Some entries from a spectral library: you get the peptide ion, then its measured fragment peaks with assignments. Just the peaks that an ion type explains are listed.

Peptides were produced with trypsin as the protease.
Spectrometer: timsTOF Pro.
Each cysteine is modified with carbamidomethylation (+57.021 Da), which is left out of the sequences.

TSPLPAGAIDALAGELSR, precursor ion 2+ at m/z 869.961
mz 268.130 intens 4 b3-H2O
mz 286.139 intens 2 b3
mz 371.228 intens 5 a4
mz 375.236 intens 1 y3
mz 381.213 intens 2 b4-H2O
mz 399.221 intens 11 b4
mz 496.273 intens 2 b5
mz 561.293 intens 3 y5
mz 567.309 intens 2 b6
mz 624.333 intens 1 b7
mz 632.332 intens 5 y6
mz 677.369 intens 2 b8-H2O
mz 695.364 intens 3 b8
mz 745.418 intens 2 y7
mz 808.446 intens 1 b9
mz 816.452 intens 9 y8
mz 819.441 intens 4 y17++
mz 931.477 intens 8 y9
mz 994.501 intens 1 b11
mz 1044.562 intens 7 y10
mz 1115.609 intens 2 y11
mz 1172.622 intens 5 y12
mz 1243.666 intens 1 y13
mz 1340.712 intens 100 y14
mz 1550.842 intens 58 y16
mz 1738.919 intens 66 precursor
Confidence in the match: 99%